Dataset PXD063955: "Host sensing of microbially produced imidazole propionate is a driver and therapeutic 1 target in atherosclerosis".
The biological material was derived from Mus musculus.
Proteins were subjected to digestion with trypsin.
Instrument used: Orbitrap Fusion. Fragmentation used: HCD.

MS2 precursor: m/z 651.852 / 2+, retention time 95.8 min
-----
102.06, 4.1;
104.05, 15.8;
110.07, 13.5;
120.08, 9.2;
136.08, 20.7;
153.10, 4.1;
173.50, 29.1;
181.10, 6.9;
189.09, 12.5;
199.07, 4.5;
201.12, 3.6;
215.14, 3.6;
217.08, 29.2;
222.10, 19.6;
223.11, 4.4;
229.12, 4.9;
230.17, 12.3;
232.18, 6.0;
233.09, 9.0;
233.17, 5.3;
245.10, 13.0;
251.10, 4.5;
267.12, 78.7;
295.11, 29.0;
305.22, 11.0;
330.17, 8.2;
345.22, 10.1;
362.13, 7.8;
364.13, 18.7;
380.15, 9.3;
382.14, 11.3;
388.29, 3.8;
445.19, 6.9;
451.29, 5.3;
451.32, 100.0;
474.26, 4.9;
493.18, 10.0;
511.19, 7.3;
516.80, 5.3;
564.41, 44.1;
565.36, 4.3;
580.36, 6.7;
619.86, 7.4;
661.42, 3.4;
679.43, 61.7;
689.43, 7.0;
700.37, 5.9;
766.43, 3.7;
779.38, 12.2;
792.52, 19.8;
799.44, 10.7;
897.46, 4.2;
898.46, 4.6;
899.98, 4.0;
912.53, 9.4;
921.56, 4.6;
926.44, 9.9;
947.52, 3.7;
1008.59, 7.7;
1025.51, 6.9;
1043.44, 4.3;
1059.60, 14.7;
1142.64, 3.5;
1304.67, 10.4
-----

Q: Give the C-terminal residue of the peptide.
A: That is lysine (K).

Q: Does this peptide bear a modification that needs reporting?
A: Yes. To report: a TMTpro tag on K8.

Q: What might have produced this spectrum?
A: MYSEIDIK(+304.21) [99%]

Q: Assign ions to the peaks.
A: y1 (451.32); y2 (564.41); y3 (679.43); y4 (792.52); y5 (921.56); y6 (1008.59); b2 (295.11); b3 (382.14); b4 (511.19); y3-18 (661.42); b3-18 (364.13); b4-18 (493.18); a2 (267.12); internal SE-28 (189.09); internal SE-18 (199.07); internal ID-28 (201.12); internal SE (217.08); internal YS-28 (223.11); internal ID (229.12); internal YS-18 (233.09); internal YS (251.10); internal SEI (330.17); internal YSE-18 (362.13); internal YSE (380.15); internal SEID (445.19); imm E (102.06); imm M (104.05); imm Y (136.08); intact tag (305.22)

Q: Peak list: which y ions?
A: y1, y2, y3, y4, y5 and y6.

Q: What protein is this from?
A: 116 kDa U5 small nuclear ribonucleoprotein component (Eftud2, O08810), residues 646 to 653.

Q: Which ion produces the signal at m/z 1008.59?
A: That's y6 at m/z 1008.59, in other words the last 6 residues (SEIDIK), charge 1+.

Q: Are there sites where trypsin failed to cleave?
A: No missed cleavages.